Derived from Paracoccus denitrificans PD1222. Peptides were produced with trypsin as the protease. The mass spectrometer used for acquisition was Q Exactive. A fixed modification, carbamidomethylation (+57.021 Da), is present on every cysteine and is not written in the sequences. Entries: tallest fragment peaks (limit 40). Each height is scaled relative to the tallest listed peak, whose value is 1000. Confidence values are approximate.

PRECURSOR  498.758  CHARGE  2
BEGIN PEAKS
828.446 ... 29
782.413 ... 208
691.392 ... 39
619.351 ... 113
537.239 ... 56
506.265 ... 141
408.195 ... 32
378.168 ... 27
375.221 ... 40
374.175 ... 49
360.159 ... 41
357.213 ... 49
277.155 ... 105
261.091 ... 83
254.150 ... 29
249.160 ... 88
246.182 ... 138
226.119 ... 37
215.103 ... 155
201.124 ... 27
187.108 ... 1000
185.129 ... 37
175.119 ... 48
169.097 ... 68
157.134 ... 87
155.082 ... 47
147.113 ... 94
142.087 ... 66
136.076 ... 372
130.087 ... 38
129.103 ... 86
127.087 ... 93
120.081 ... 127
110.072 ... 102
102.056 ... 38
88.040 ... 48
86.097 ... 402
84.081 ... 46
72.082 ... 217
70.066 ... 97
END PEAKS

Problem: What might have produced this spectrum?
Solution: DVYLMEVK
Chance of being right: 99%

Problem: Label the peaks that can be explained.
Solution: {"72.082": "immonium V", "84.081": "immonium K-NH3", "86.097": "immonium L/I", "88.040": "a1", "102.056": "immonium E", "129.103": "y1-H2O", "130.087": "y1-NH3", "136.076": "immonium Y", "147.113": "y1", "187.108": "a2", "215.103": "b2", "246.182": "y2", "249.160": "YL-CO internal", "261.091": "ME internal", "277.155": "YL internal", "357.213": "y3-H2O", "360.159": "b3-H2O", "374.175": "LME internal", "375.221": "y3", "378.168": "b3", "408.195": "YLM internal", "506.265": "y4", "537.239": "YLME internal", "619.351": "y5", "782.413": "y6"}

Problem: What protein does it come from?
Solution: Amino acid/amide ABC transporter substrate-binding protein, HAAT family (Pden_1717, A1B2S0), residues 356 to 363.

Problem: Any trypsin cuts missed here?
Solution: It has none.

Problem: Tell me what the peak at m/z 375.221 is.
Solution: Peak m/z 375.221 -> y3: the last 3 residues (EVK), charge 1+.

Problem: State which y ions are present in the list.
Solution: y1, y2, y3, y4, y5 and y6.